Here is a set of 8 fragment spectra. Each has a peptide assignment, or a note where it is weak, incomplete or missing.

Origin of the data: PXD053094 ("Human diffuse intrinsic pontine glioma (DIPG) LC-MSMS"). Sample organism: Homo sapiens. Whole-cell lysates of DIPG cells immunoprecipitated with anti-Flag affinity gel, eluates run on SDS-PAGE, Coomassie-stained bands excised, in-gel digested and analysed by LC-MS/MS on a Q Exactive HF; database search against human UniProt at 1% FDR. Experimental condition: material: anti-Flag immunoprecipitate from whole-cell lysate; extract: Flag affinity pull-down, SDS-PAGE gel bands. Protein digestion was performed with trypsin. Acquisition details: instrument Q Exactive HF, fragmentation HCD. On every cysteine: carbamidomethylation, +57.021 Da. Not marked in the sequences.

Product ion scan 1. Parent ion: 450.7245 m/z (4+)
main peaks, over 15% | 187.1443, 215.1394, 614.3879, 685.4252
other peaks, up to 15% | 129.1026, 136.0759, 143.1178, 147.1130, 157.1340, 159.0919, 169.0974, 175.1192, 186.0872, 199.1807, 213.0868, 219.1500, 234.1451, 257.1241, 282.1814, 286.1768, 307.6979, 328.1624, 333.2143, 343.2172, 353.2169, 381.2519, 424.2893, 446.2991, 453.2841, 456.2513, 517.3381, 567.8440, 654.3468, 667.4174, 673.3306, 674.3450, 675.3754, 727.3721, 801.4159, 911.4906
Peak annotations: 129.1026 (y1-H2O) | 136.0759 (imm. Y) | 147.1130 (y1) | 159.0919 (imm. W) | 186.0872 (b3) | 257.1241 (b4) | 328.1624 (b5) | 456.2513 (y8(2+)) | 727.3721 (y6) | 911.4906 (y8)
Proposed sequence: AGGAAPDYWALAHKEDK, very likely
Modified residues: none
Elemental formula: C81H118N22O25

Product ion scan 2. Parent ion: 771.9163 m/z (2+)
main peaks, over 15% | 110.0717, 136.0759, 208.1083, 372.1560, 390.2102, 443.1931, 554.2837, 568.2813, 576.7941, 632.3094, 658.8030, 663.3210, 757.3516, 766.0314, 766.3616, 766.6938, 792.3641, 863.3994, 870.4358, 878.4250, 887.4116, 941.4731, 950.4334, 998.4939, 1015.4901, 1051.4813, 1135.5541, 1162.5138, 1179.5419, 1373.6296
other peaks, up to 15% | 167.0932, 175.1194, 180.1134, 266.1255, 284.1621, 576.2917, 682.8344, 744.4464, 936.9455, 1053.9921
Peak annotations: 110.0717 (imm. H) | 175.1194 (y1) | 284.1621 (b3-H2O) | 878.4250 (y7) | 1015.4901 (y8)
Proposed sequence: TSLLLHNSHAFFR, very likely
Modified residues: none
Elemental formula: C71H107N21O18

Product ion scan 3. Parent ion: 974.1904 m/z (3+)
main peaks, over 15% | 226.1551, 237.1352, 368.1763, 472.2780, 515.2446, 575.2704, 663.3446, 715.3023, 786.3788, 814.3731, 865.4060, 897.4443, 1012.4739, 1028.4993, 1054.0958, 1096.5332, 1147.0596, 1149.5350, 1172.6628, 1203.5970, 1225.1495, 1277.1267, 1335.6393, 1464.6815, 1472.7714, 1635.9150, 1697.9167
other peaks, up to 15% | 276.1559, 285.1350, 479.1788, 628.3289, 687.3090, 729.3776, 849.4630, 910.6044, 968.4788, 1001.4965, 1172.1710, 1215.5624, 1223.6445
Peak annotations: 226.1551 (int. KP) | 237.1352 (int. VH) | 276.1559 (y2) | 472.2780 (y4) | 479.1788 (b4) | 687.3090 (a6) | 715.3023 (b6) | 786.3788 (a7) | 814.3731 (b7) | 849.4630 (y15(2+)) | 1054.0958 (y19(2+)) | 1172.1710 (y21(2+)) | 1172.6628 (y21(2+)+i) | 1223.6445 (b11) | 1225.1495 (b22(2+)) | 1472.7714 (y13) | 1697.9167 (y15)
Proposed sequence: GYEEVHVPALKPKPFGSEEQLLPVEK, very likely
Modified residues: none
Elemental formula: C135H210N32O40

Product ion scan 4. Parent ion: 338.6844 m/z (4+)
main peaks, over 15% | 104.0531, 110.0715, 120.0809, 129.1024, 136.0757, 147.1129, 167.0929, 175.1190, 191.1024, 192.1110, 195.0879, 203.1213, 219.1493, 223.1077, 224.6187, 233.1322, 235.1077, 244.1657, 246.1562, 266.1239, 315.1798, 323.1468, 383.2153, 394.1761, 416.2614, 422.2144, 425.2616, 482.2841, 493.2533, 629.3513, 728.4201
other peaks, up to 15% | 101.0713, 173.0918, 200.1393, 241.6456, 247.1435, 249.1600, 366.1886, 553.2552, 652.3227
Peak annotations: 101.0713 (a2) | 104.0531 (imm. M) | 110.0715 (imm. H) | 120.0809 (imm. F) | 167.0929 (int. GH-CO) | 175.1190 (y1) | 192.1110 (y3(2+)) | 195.0879 (int. GH) | 219.1493 (int. VF-CO) | 233.1322 (y4-NH3(2+)) | 241.6456 (y4(2+)) | 246.1562 (y2) | 247.1435 (int. VF) | 266.1239 (b3) | 315.1798 (y5(2+)) | 323.1468 (int. GHQ) | 366.1886 (y3-NH3) | 383.2153 (y3) | 422.2144 (int. GHQV) | 482.2841 (y4) | 493.2533 (b5) | 629.3513 (y5) | 728.4201 (y6)
Proposed sequence: AGHQVMVFVHAR, near certain
Modified residues: none
Elemental formula: C60H94N20O14S

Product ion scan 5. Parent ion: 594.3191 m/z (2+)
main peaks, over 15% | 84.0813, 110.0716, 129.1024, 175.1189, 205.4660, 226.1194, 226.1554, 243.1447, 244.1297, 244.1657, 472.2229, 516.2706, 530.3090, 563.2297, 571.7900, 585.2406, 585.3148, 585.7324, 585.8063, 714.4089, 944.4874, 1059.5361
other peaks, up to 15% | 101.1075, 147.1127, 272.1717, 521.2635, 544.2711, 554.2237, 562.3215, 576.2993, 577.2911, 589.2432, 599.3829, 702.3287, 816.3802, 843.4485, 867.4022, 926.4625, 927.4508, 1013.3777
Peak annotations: 84.0813 (imm. K-NH3) | 101.1075 (a1) | 129.1024 (y1-H2O) | 147.1127 (y1) | 226.1194 (b2-H2O) | 226.1554 (y2-H2O) | 243.1447 (int. NK) | 244.1297 (b2) | 244.1657 (y2) | 521.2635 (b9(2+)) | 585.3148 (prec-H2O(2+)) | 585.8063 (prec-NH3(2+)) | 589.2432 (b5) | 599.3829 (y5) | 702.3287 (b6) | 714.4089 (y6) | 816.3802 (b7) | 843.4485 (y7) | 926.4625 (b8-H2O) | 927.4508 (b8-NH3) | 944.4874 (y8) | 1059.5361 (y9)
Proposed sequence: KDTEDINKPK, near certain
Modified residues: none
Elemental formula: C50H86N14O19

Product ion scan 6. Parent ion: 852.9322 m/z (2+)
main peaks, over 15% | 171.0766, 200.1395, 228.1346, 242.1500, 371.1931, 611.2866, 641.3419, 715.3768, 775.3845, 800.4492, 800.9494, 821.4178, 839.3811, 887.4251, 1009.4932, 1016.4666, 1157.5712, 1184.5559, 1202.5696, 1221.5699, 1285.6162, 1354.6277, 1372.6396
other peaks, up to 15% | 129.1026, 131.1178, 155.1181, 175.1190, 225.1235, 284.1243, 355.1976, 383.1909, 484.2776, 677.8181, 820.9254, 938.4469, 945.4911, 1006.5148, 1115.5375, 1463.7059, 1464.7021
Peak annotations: 175.1190 (y1) | 225.1235 (b2-NH3) | 242.1500 (b2) | 284.1243 (int. PDA) | 371.1931 (b3) | 383.1909 (int. PDAV) | 484.2776 (b4) | 611.2866 (y11(2+)) | 775.3845 (y7-CH4SO) | 820.9254 (prec-CH4SO(2+)) | 839.3811 (y7) | 938.4469 (y8) | 945.4911 (y9-CH4SO) | 1009.4932 (y9) | 1157.5712 (y11-CH4SO) | 1221.5699 (y11) | 1463.7059 (y13) | 1464.7021 (y13+i)
Proposed sequence: LQELPDAVPHGEM(ox)PR, very likely
Modified residues: oxidation on M13
Elemental formula: C73H117N21O24S

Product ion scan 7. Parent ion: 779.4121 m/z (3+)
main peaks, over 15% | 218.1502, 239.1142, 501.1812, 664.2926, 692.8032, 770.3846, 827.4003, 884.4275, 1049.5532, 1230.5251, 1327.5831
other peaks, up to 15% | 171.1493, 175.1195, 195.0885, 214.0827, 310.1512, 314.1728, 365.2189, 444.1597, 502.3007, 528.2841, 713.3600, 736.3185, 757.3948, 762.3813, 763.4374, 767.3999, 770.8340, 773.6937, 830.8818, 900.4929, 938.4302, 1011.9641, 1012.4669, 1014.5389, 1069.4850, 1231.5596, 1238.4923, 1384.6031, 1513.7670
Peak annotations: 239.1142 (b2) | 310.1512 (b3) | 502.3007 (y4) | 757.3948 (y13(2+)) | 1049.5532 (y20(2+)) | 1513.7670 (y13)
Proposed sequence: THAGLGTGKPSSFEDVHLLQNK, toss-up

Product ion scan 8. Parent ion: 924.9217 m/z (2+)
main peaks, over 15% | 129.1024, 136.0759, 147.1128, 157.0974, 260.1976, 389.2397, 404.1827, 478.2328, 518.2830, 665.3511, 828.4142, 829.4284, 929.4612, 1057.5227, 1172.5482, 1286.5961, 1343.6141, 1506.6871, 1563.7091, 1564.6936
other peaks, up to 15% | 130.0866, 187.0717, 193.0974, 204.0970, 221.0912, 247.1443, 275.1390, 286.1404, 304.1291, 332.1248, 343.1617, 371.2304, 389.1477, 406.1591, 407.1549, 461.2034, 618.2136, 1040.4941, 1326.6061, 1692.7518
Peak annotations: 129.1024 (a2) | 130.0866 (y1-NH3) | 136.0759 (imm. Y) | 147.1128 (y1) | 157.0974 (b2) | 187.0717 (int. EG) | 193.0974 (int. GY-CO) | 221.0912 (int. GY) | 260.1976 (y2) | 286.1404 (b3) | 343.1617 (b4) | 371.2304 (y3-H2O) | 389.2397 (y3) | 406.1591 (int. FEE) | 407.1549 (int. EGYG) | 518.2830 (y4) | 665.3511 (y5) | 828.4142 (y6) | 929.4612 (y7) | 1040.4941 (y8-NH3) | 1057.5227 (y8) | 1172.5482 (y9) | 1286.5961 (y10) | 1343.6141 (y11) | 1506.6871 (y12) | 1563.7091 (y13) | 1692.7518 (y14)
Proposed sequence: GVEGYGNDQTYFEEIK, near certain
Modified residues: none
Elemental formula: C82H117N19O30